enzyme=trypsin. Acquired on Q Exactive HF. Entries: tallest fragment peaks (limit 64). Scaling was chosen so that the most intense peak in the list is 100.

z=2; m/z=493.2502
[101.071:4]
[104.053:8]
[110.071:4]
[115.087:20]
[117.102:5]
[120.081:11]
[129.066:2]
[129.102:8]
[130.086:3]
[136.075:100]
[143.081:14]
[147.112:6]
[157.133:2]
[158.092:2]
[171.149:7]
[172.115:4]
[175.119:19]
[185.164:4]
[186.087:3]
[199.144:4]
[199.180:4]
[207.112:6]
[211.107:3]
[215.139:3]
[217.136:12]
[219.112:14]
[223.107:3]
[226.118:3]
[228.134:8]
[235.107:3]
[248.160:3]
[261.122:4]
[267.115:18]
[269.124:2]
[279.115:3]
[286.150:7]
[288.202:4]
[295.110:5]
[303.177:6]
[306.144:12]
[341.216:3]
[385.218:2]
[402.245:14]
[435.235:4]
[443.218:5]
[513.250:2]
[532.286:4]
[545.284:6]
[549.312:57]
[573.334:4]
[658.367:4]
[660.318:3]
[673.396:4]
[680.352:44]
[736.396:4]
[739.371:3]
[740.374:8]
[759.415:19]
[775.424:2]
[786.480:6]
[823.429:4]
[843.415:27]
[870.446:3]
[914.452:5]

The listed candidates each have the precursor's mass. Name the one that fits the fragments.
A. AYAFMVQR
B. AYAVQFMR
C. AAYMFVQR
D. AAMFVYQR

C, sequence AAYMFVQR. Ion types: b and y; matched: 7 for A, 5 for B, 9 for C and 5 for D.

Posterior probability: 99%
Ions assigned: {"136.075": "Y immonium", "549.312": "y4", "680.352": "y5", "843.415": "y6", "115.087": "a2", "175.119": "y1", "267.115": "internal YM-CO", "402.245": "y3", "143.081": "b2", "306.144": "b3", "120.081": "F immonium", "228.134": "internal VQ", "104.053": "M immonium", "286.150": "y2-NH3", "303.177": "y2", "207.112": "internal AY-CO", "295.110": "internal YM", "914.452": "y7", "532.286": "y4-NH3", "101.071": "Q immonium", "279.115": "internal MF", "235.107": "internal AY", "158.092": "y1-NH3", "385.218": "y3-NH3"}